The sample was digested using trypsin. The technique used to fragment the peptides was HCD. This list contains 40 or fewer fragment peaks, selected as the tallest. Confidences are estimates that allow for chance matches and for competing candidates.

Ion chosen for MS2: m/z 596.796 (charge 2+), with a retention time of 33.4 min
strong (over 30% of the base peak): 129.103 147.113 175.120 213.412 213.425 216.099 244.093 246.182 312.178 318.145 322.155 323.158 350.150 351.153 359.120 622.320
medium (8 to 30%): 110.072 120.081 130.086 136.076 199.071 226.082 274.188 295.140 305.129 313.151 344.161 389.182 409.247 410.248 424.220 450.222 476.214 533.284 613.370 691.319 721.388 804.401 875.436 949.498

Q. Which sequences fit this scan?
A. NEDIVPTNYK, 0.99

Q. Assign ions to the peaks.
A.
y1 147.113
y3 424.220
y5 622.320
y6 721.388
y8 949.498
b2 244.093
b3 359.120
y1-H2O 129.103
y1-NH3 130.086
b2-H2O 226.082
a2 216.099
PTN-H2O internal 295.140
PTN internal 313.151
PTNY internal 476.214
immonium Y 136.076

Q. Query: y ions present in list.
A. y1, y3, y5, y6 and y8.